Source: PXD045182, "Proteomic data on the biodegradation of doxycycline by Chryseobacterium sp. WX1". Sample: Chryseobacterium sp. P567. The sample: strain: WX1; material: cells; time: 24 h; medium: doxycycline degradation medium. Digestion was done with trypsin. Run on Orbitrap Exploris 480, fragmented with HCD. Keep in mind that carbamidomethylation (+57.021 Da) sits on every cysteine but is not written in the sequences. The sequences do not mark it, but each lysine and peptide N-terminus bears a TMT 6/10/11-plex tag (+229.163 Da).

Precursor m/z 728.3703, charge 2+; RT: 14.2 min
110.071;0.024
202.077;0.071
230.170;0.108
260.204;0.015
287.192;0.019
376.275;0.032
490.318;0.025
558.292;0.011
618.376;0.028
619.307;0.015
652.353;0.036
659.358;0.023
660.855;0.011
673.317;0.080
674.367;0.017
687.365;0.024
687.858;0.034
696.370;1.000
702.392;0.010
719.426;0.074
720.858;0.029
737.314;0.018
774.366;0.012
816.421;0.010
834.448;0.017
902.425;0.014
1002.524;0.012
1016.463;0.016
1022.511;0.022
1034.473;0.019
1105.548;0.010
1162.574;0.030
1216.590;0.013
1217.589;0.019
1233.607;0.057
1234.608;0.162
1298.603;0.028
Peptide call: GM[+15.9949]GMDTQNK
Assignment confidence: 0.85
Next best: n/a
Modified residues: oxidation on M2 | Elemental formula: C53[13C]8H104N14[15N]2O20S2 | Monoisotopic mass: 1454.7263 Da | Precursor error: -0.2 ppm | Share of listed intensity explained: 70% | Source protein: histidine kinase (EU348_17770, A0A411DRG4) | Neutral mass: 1454.726 Da | Order not shown by the fragments: G3-M4
Marked peaks: 230.17: whole tag, 287.19: b1, 376.28: y1, 490.32: y2, 558.29: b4-CH4SO, 618.38: y3, 673.32: b5-CH4SO, 696.37: precursor-CH4SO²⁺, 702.39: y4-NH3, 719.43: y4, 737.31: b5, 774.37: b6-CH4SO, 834.45: y5, 902.43: b7-CH4SO, 1016.46: b8-CH4SO, 1022.51: y7, 1105.55: y8-CH4SO